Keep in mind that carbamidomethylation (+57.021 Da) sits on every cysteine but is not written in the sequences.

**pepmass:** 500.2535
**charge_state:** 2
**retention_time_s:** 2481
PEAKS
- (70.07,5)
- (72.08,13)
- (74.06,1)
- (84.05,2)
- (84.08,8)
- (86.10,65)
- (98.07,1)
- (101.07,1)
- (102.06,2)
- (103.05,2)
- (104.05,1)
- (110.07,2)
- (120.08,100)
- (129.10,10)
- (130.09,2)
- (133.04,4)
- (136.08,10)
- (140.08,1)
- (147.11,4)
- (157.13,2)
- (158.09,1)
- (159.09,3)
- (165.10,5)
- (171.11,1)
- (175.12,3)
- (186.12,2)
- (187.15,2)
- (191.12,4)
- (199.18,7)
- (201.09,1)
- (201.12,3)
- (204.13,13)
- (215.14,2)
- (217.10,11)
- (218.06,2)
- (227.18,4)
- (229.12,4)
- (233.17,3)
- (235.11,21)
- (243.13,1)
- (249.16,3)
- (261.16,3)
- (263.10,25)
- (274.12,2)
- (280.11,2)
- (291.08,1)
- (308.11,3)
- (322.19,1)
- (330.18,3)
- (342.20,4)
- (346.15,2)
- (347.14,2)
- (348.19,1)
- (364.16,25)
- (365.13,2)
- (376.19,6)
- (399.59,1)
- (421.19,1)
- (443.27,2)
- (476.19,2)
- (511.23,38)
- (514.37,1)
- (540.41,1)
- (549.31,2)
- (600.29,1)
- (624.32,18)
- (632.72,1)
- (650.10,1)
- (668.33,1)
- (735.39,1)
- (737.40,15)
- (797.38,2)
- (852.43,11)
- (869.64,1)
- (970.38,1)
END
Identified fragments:
* 147.11 = y1 +K
* 204.13 = y2 +G
* 364.16 = y3 +C
* 511.23 = y4 +F
* 624.32 = y5 +I
* 737.40 = y6 +L
* 852.43 = y7 +D
* 263.10 = b2 +FD
* 376.19 = b3 +L
* 129.10 = y1-H2O
* 130.09 = y1-NH3
* 186.12 = y2-H2O
* 346.15 = y3-H2O
* 347.14 = y3-NH3
* 235.11 = a2
* 348.19 = a3
* 199.18 = internal-LI-CO
* 201.12 = internal-DL-CO
* 218.06 = internal-CG
* 227.18 = internal-LI
* 229.12 = internal-DL
* 233.17 = internal-IF-CO
* 261.16 = internal-IF
* 280.11 = internal-FC-CO
* 308.11 = internal-FC
* 342.20 = internal-DLI
* 365.13 = internal-FCG
* 421.19 = internal-IFC
* 84.08 = immonium K-NH3
* 86.10 = immonium L/I
* 120.08 = immonium F
* 133.04 = immonium C(cam)
Leading candidate: FDLIFCGK (0.99)
Modifications: only the fixed ones
Theoretical neutral mass: 998.4895 Da
Precursor error: +2.9 ppm
Matched intensity: 79%
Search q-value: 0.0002
Organism: Anaerostipes caccae
Observed mass: 998.492 Da
Residues the ladder does not order: none

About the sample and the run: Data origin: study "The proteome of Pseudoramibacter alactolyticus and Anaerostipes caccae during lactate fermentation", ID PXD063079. The study's record names Anaerostipes caccae and Pseudoramibacter alactolyticus. Sample details: material: cells; time: mid-exponential phase. Digested with trypsin. Acquisition: HCD on Q Exactive.